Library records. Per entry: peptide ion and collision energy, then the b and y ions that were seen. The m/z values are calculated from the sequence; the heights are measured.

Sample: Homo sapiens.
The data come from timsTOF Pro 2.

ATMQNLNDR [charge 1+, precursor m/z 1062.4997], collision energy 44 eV
290.146 385 y2
404.189 385 y3
517.273 305 y4
631.316 999 y5
659.318 460 b6

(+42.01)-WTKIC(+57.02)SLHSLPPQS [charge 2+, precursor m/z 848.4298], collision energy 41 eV
229.097 405 b1
428.214 574 y4
541.298 758 y5
765.389 236 y7
818.387 579 b6
931.471 348 b7
1155.562 420 b9
1268.646 999 b10

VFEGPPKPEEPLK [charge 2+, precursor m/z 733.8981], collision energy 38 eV
260.197 395 y2
357.250 603 y3
376.187 390 b3
486.292 359 y4
530.261 463 b5
627.314 328 b6
712.388 999 y6
755.409 484 b7
840.483 343 y7
937.535 879 y8
981.504 47 b9
1034.588 421 y9
1091.609 187 y10
1110.547 484 b10
1220.652 151 y11

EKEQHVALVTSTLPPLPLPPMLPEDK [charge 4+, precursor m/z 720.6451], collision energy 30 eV
463.736 999 y8²⁺
488.235 574 y4
517.785 475 b9²⁺
568.805 417 y10²⁺
662.349 339 b12²⁺
718.891 322 b13²⁺
722.399 533 y13²⁺
815.944 429 b15²⁺
822.410 235 b7
829.412 285 y7
872.486 429 b16²⁺
872.981 376 y16²⁺
921.012 347 b17²⁺
926.465 454 y8
1034.563 297 b9
1039.549 272 y9
1135.611 285 b10
1136.602 570 y10
1346.739 78 y12
1443.792 186 y13

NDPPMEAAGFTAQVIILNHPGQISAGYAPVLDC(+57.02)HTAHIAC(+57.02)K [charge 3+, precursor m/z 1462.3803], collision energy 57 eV
327.130 438 b3
628.324 176 y5
684.266 477 b6
755.303 771 b7
800.408 392 y7
826.340 438 b8
883.361 666 b9
1030.430 438 b10
1097.498 999 y9
1131.478 327 b11
1183.573 366 y22²⁺
1202.515 418 b12
1212.525 255 y10
1429.642 712 b14
1432.705 705 b28²⁺
1655.810 320 b16

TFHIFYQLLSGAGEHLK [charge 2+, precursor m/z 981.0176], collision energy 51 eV
386.182 529 b3
397.256 536 y3
499.266 940 b4
583.320 73 y5
798.410 426 y8
911.495 566 y9
937.457 705 b7
1024.579 419 y10
1050.541 272 b8
1152.637 925 y11
1315.700 999 y12
1462.769 411 y13
1564.779 140 b14
1575.853 529 y14

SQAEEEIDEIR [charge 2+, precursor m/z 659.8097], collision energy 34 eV
417.246 410 y3
532.273 999 y4
645.357 341 y5
674.263 453 b6
774.399 496 y6
787.347 670 b7
903.442 372 y7
1032.484 360 y8
1103.521 136 y9

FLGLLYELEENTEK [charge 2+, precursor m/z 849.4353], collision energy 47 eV
261.160 999 b2
318.181 923 b3
431.265 755 b4
620.289 69 y5
749.331 595 y6
836.455 549 b7
991.458 397 y8
1154.521 534 y9
1267.605 168 y10

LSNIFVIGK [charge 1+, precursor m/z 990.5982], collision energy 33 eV
204.134 999 y2
315.166 395 b3
416.287 395 y4
428.250 361 b4
563.355 546 y5
575.319 483 b5
674.387 504 b6
787.471 139 b7
844.493 344 b8

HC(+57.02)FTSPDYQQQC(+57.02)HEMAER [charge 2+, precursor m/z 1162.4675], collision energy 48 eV
445.165 999 b3
546.213 473 b4
633.245 879 b5
845.325 496 b7
932.371 488 y7
1060.430 571 y8
1479.610 75 y11

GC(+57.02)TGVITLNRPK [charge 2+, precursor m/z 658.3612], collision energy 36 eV
218.059 346 b2
319.107 136 b3
376.129 190 b4
400.267 317 y3
475.197 263 b5
514.310 111 y4
627.394 216 y5
689.329 324 b7
728.441 649 y6
841.525 999 y7
940.594 107 y8
997.615 97 y9
1072.557 119 b10
1098.663 111 y10

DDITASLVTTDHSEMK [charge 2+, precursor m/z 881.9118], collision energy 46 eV
278.153 420 y2
344.145 849 b3
445.193 594 b4
494.228 454 y4
516.230 285 b5
603.262 473 b6
631.287 434 y5
746.314 212 y6
815.415 492 b8
847.361 999 y7
948.409 357 y8
1047.478 488 y9
1160.562 280 y10
1247.594 439 y11
1318.631 357 y12
1419.678 685 y13